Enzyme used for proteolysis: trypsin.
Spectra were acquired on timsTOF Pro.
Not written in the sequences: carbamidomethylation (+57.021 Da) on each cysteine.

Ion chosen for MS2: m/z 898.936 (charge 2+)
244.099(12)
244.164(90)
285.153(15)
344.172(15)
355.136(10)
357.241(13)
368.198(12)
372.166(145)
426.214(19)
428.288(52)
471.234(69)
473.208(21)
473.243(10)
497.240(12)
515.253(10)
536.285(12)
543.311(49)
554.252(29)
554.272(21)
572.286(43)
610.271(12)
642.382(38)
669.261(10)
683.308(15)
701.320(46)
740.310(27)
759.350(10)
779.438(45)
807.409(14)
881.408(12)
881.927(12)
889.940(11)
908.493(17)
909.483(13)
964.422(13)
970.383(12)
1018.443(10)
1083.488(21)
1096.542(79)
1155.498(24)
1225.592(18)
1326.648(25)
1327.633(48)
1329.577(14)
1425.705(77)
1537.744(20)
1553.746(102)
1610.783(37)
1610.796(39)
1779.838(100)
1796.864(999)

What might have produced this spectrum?
#1 WGQVTEGMEHVDALPK - 99%

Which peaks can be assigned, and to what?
{"244.164": "y2", "285.153": "internal GQV", "344.172": "a3", "355.136": "b3-NH3", "372.166": "b3", "428.288": "y4", "471.234": "b4", "543.311": "y5", "554.272": "b5-H2O", "572.286": "b5", "642.382": "y6", "683.308": "b6-H2O", "701.320": "b6", "779.438": "y7", "889.940": "prec-H2O++", "908.493": "y8", "1018.443": "b9", "1096.542": "y10", "1155.498": "b10", "1225.592": "y11", "1326.648": "y12", "1425.705": "y13", "1553.746": "y14", "1610.783": "y15", "1796.864": "prec"}

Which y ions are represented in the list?
y2, y4, y5, y6, y7, y8, y10, y11, y12, y13, y14 and y15.

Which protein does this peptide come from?
Peptidyl-prolyl cis-trans isomerase (CCNA_01655, A0A0H3C7Y1), residues 121 to 136.